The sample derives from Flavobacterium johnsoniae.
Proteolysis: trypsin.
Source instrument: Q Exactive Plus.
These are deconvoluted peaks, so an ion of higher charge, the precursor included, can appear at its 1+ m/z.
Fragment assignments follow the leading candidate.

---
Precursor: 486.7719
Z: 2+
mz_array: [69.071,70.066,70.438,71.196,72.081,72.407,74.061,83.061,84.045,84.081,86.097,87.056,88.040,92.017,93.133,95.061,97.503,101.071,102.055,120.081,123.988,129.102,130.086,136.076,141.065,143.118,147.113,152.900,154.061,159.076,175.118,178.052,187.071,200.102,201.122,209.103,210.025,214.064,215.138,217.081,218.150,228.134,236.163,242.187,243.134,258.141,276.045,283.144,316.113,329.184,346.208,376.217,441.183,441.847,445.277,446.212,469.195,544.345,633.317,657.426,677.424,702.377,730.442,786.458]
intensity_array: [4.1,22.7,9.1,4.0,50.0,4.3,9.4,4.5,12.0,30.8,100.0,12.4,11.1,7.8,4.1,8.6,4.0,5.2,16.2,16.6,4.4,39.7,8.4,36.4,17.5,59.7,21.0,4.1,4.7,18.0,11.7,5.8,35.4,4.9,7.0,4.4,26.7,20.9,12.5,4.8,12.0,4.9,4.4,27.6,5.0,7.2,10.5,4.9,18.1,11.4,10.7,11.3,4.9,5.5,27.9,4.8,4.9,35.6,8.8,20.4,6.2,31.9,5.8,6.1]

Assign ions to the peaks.
147.11 y1 +K, 218.15 y2 +A, 346.21 y3 +Q, 445.28 y4 +V, 544.35 y5 +V, 657.43 y6 +L, 187.07 b2 +AD, 316.11 b3 +E, 129.10 y1-H2O, 130.09 y1-NH3, 201.12 y2-NH3, 329.18 y3-NH3, 159.08 a2, 72.08 imm. V, 84.05 imm. E-H2O, 84.08 imm. K-NH3, 86.10 imm. L/I, 88.04 imm. D, 101.07 imm. Q, 102.06 imm. E

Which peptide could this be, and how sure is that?
  ADELVVQAK, near certain

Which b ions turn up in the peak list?
b2 and b3.

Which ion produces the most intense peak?
That's imm. L/I at m/z 86.097, in other words the immonium ion of leucine or isoleucine.